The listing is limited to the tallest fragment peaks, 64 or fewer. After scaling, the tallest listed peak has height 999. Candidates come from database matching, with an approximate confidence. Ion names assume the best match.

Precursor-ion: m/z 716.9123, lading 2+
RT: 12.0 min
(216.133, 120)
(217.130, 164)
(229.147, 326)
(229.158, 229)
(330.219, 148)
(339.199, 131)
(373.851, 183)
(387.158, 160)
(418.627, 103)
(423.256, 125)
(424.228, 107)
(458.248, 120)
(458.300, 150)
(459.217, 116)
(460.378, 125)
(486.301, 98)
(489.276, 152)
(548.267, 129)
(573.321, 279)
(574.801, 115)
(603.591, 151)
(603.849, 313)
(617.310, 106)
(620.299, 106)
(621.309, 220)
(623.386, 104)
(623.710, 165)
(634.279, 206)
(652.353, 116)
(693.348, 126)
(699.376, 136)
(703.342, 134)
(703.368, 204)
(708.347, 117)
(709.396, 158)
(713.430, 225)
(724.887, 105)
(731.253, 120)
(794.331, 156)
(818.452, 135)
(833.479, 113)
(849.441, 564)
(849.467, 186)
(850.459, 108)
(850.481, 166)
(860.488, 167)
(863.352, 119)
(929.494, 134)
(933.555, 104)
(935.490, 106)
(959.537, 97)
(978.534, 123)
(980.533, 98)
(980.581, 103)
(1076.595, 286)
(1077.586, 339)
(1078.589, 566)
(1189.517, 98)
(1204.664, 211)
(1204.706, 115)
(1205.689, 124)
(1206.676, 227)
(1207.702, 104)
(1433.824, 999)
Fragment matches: 229.16 -> y2 +PL, 458.30 -> y4 +TK, 573.32 -> y5 +D, 833.48 -> y7 +LF, 980.53 -> y8 +F, 1077.59 -> y9 +P, 1205.69 -> y10 +K, 713.43 -> b6, 860.49 -> b7 +F, 1076.60 -> b9 +DT, 1204.66 -> b10 +K, 703.37 -> y6-NH3, 339.20 -> b3-NH3
Assignment: LNKPFLFDTKPL
Conf.: 0.99
Other possibilities: none in contention
Modified residues: none
Molecular formula: C70H109N15O17
Precursor error: -1.8 ppm
Observed mass: 1431.810 Da
Peptide ends: one end was not made by the enzyme

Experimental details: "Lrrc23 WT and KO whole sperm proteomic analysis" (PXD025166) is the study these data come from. This sample is of Mus musculus origin. The study asks how loss of LRRC23, a protein needed to stabilise the sperm axoneme, changes the sperm proteome. Whole sperm from Lrrc23 wild-type and knockout mice were compared by label-free proteomics, one run per genotype. Sperm lysed in 6 M urea, methanol-chloroform precipitation, Rapigest, DTT reduction, iodoacetamide alkylation, in-solution trypsin digestion, C18 tip cleanup; nanoLC C18 18-min gradient on timsTOF Pro, positive mode. The sample: material: sperm; genotype: wild type; extract: urea lysate, trypsin digest. Digestion: trypsin. The experiment used timsTOF Pro as its mass spectrometer.